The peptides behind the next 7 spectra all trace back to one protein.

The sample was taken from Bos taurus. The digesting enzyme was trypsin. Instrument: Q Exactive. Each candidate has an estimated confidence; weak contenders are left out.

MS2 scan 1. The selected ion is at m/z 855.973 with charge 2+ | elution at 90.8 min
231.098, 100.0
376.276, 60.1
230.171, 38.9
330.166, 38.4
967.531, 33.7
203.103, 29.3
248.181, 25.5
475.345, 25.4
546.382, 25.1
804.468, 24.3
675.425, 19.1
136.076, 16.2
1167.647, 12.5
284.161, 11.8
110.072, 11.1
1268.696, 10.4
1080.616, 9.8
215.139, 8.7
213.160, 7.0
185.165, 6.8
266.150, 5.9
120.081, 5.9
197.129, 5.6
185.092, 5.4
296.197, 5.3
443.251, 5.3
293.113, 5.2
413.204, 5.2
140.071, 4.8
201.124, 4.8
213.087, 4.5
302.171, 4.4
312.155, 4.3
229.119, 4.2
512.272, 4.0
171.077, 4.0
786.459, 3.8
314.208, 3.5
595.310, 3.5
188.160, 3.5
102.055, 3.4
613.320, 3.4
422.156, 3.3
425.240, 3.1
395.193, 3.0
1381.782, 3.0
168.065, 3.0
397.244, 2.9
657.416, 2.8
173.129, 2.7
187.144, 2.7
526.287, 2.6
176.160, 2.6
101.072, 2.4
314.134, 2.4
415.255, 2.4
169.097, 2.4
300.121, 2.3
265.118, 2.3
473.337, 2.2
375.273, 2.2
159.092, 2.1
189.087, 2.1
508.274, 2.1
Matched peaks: y1 at 376.276; y2 at 475.345; y3 at 546.382; y4 at 675.425; y5 at 804.468; y6 at 967.531; y7 at 1080.616; y8 at 1167.647; y9 at 1268.696; y10 at 1381.782; b2 at 231.098; b3 at 330.166; b4 at 443.251; y4-H2O at 657.416; y5-H2O at 786.459; b2-H2O at 213.087; b3-H2O at 312.155; b4-H2O at 425.240; b5-H2O at 526.287; b6-H2O at 613.320; a2 at 203.103; a3 at 302.171; a4 at 415.255; int TS-H2O at 171.077; int SL-CO at 173.129; int VL-CO at 185.165; int LT-CO at 187.144; int TS at 189.087; int LT-H2O at 197.129; int SL at 201.124; int VL at 213.160; int LT at 215.139; int EV at 229.119; int YE-CO at 265.118; int YE at 293.113; int VLT-H2O at 296.197; int VLT at 314.208; int YEE at 422.156; immonium E at 102.055; immonium Y at 136.076; intact tag at 230.171
Candidate: TEVLTSLYEEAVK[+229.1629]
ID confidence: high

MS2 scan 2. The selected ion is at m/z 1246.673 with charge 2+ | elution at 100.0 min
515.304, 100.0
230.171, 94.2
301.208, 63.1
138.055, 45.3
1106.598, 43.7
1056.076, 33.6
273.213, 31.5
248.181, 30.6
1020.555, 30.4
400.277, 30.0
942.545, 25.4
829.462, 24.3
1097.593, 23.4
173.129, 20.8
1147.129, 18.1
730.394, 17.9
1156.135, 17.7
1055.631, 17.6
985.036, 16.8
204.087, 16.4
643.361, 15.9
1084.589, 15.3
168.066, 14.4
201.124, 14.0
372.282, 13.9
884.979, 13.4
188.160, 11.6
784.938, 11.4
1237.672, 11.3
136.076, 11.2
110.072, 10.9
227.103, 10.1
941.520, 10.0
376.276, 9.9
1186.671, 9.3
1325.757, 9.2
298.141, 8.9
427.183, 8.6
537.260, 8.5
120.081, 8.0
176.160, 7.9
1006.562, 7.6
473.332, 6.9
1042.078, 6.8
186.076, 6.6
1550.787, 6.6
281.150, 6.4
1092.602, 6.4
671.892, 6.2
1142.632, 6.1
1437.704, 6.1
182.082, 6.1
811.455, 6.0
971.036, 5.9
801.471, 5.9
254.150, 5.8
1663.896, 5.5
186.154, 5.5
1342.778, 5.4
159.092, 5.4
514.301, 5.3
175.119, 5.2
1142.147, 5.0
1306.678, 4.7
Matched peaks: y1 at 182.082; y2 at 281.150; y12 at 1306.678; y13 at 1437.704; y14 at 1550.787; b1 at 301.208; b2 at 400.277; b3 at 515.304; b4 at 643.361; b5 at 730.394; b6 at 829.462; b7 at 942.545; b8 at 1055.631; b9 at 1186.671; b10 at 1342.778; b10(2+) at 671.892; b12(2+) at 784.938; b14(2+) at 884.979; b15(2+) at 941.520; b16(2+) at 985.036; b17(2+) at 1020.555; b18(2+) at 1056.076; b19(2+) at 1106.598; b20(2+) at 1156.135; b6-H2O at 811.455; b10-NH3 at 1325.757; b19-H2O(2+) at 1097.593; b20-H2O(2+) at 1147.129; a1 at 273.213; a2 at 372.282; a6 at 801.471; precursor-H2O(2+) at 1237.672; int LS-CO at 173.129; int LS at 201.124; int PE at 227.103; int PEA at 298.141; int PEAE at 427.183; immonium Y at 136.076; intact tag at 230.171
Candidate: [+229.1629]-AVDQSVLLMRPEAELSAATVY
ID confidence: high

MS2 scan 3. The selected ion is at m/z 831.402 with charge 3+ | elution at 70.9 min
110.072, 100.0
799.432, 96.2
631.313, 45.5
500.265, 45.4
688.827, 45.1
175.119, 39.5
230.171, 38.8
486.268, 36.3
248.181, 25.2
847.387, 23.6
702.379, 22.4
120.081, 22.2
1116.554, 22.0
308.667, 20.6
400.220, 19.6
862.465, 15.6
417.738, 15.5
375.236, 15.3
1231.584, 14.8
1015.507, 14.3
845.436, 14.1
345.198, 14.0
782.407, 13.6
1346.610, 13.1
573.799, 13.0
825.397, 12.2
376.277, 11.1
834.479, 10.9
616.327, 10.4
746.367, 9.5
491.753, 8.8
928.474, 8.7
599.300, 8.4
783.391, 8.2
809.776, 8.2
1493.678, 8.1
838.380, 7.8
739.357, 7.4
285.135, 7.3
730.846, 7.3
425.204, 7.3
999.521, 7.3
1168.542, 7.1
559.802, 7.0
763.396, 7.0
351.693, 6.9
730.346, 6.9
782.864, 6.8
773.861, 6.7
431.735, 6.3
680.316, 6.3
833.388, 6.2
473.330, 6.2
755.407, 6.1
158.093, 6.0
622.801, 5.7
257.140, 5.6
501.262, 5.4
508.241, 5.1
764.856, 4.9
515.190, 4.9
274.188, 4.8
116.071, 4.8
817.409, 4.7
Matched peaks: y1 at 175.119; y2 at 274.188; y3 at 375.236; y6 at 702.379; y6(2+) at 351.693; y7 at 799.432; y7(2+) at 400.220; y8 at 928.474; y9 at 1015.507; y10 at 1116.554; y11 at 1231.584; y12 at 1346.610; y13 at 1493.678; b1 at 345.198; b3 at 616.327; b3(2+) at 308.667; b4 at 763.396; b5 at 862.465; b5(2+) at 431.735; b6 at 999.521; b6(2+) at 500.265; b7(2+) at 573.799; b8(2+) at 631.313; b9(2+) at 688.827; b10(2+) at 739.357; b11(2+) at 782.864; b12(2+) at 847.387; y1-NH3 at 158.093; y4-H2O at 486.268; y7-NH3 at 782.407; b3-NH3 at 599.300; b4-NH3 at 746.367; b5-NH3 at 845.436; b6-NH3(2+) at 491.753; b8-NH3(2+) at 622.801; b9-NH3(2+) at 680.316; b10-H2O(2+) at 730.346; b11-H2O(2+) at 773.861; b12-H2O(2+) at 838.380; precursor-H2O(3+) at 825.397; int HF-CO at 257.140; int HF at 285.135; int EPPT at 425.204; int HFDD at 515.190; immonium H at 110.072; immonium F at 120.081; intact tag at 230.171; b10-H2O(2+) iso1 at 730.846
Candidate: [+229.1629]-N[+0.9840]RDFVHFDDTSEPPTETVR
ID confidence: high

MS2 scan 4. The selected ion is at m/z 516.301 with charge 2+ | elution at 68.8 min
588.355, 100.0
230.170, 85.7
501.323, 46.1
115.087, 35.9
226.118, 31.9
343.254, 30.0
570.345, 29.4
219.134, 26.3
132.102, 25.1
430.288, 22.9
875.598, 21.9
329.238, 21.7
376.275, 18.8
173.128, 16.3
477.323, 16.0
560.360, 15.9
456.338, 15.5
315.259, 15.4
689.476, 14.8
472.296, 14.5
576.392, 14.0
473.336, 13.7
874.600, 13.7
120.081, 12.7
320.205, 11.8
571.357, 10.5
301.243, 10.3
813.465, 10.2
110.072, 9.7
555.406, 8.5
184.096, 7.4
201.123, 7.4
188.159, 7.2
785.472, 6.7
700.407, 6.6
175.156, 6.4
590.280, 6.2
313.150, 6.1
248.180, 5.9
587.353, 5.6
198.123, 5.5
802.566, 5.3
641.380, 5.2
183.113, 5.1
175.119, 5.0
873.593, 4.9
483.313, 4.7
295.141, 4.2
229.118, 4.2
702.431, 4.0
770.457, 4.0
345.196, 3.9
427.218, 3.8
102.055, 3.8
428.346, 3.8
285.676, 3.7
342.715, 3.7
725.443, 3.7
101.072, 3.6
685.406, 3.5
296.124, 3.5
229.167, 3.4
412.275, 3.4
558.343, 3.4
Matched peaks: y1 at 132.102; y2 at 219.134; b1 at 329.238; b2 at 430.288; b3 at 501.323; b4 at 588.355; b5 at 685.406; b6 at 813.465; y2-H2O at 201.123; y4-NH3 at 427.218; b2-H2O at 412.275; b3-H2O at 483.313; b4-H2O at 570.345; a1 at 301.243; a4 at 560.360; a6 at 785.472; int SPQ-H2O at 295.141; int SPQ at 313.150; immonium Q at 101.072; intact tag at 230.170
Candidate: [+229.1629]-VTASPQSL
ID confidence: high

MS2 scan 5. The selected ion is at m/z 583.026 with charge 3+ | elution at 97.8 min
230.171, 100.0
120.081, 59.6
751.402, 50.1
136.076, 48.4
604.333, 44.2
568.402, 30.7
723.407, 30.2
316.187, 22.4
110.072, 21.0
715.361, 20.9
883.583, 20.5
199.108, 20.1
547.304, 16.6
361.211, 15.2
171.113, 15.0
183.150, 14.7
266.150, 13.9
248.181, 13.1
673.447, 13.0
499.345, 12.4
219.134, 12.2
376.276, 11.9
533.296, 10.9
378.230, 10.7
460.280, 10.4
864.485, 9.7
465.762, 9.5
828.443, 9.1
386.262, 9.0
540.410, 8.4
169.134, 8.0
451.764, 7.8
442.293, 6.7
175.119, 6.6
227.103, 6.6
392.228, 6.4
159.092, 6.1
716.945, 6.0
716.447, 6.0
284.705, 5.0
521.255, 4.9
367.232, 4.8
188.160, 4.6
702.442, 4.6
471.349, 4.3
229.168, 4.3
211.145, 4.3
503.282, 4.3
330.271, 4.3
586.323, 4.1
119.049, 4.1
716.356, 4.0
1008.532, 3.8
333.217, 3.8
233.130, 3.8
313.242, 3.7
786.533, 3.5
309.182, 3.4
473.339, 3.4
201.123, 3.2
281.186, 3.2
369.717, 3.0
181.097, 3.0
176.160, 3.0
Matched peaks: y2 at 219.134; y3 at 316.187; y4 at 673.447; y5 at 786.533; y6 at 883.583; y6(2+) at 442.293; b1 at 361.211; b2 at 460.280; b4 at 604.333; b5 at 751.402; b6 at 864.485; b9(2+) at 716.447; y2-H2O at 201.123; b4-H2O at 586.323; a1 at 333.217; a5 at 723.407; int PLK[+229.1629] at 568.402; immonium F at 120.081; intact tag at 230.171; b9(2+) iso1 at 716.945
Candidate: [+229.1629]-MVSGFIPLK[+229.1629]PTV
ID confidence: high

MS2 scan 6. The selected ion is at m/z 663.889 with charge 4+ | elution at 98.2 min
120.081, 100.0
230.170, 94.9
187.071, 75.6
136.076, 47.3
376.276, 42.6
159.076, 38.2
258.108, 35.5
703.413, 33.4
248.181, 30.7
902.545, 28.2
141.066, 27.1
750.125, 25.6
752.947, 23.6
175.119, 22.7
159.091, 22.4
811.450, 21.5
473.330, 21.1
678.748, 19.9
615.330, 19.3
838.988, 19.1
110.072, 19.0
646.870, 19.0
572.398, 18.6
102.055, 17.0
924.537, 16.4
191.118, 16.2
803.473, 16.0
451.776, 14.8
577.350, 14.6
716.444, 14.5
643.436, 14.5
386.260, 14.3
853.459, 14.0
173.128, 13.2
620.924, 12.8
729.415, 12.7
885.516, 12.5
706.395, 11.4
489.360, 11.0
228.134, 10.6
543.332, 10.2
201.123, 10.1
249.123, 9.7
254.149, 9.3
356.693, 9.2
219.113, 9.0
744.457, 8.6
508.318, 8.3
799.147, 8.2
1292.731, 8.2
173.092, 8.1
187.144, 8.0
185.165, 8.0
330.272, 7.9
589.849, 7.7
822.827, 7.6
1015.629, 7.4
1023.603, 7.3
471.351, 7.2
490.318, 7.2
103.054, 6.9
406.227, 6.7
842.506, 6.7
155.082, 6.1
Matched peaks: y1 at 175.119; y5 at 902.545; y5(2+) at 451.776; y6 at 1015.629; y6(2+) at 508.318; y7(2+) at 589.849; y8 at 1292.731; y8(2+) at 646.870; y9(2+) at 703.413; y10(2+) at 752.947; y11(2+) at 803.473; y12(2+) at 838.988; y13(3+) at 678.748; y14(3+) at 716.444; y15(3+) at 750.125; y16(3+) at 799.147; y17(3+) at 822.827; b2 at 187.071; b3 at 258.108; y5-NH3 at 885.516; b12-NH3(2+) at 729.415; a2 at 159.076; int AT-H2O at 155.082; int AT at 173.092; int TV-CO at 173.128; int AF-CO at 191.118; int TV at 201.123; int AF at 219.113; int LN at 228.134; int FT at 249.123; int LK[+229.1629] at 471.351; int TLK[+229.1629] at 572.398; int TLK[+229.1629]A at 643.436; immonium E at 102.055; immonium F at 120.081; immonium Y at 136.076; intact tag at 230.170
Candidate: GEAFTLK[+229.1629]ATVLNYLPK[+229.1629]C[+57.0215]IR
ID confidence: high

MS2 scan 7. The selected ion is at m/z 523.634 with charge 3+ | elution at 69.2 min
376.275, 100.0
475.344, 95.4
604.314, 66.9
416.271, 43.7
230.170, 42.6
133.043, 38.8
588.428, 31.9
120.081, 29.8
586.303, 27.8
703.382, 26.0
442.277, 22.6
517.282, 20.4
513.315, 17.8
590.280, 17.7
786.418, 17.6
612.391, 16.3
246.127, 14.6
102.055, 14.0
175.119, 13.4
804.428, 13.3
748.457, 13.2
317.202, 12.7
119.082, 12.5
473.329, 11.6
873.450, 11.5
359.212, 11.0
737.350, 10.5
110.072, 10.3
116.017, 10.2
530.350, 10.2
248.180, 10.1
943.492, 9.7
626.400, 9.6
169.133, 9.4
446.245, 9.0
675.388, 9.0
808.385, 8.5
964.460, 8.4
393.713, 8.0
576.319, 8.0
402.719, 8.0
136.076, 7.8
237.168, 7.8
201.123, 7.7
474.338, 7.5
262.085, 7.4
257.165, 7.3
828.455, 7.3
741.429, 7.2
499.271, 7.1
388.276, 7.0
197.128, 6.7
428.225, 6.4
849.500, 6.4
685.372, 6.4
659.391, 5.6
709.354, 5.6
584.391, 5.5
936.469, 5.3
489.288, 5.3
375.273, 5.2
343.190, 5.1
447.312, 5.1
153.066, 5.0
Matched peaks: y1 at 175.119; y4 at 442.277; y6 at 626.400; b1 at 317.202; b2 at 416.271; b4 at 612.391; b5 at 741.429; b7 at 943.492; a2 at 388.276; immonium E at 102.055; intact tag at 230.170
Candidate: [+229.1629]-SVPVESDIAPVAR
ID confidence: high

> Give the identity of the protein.
Alpha-2-macroglobulin (A2M, Q7SIH1).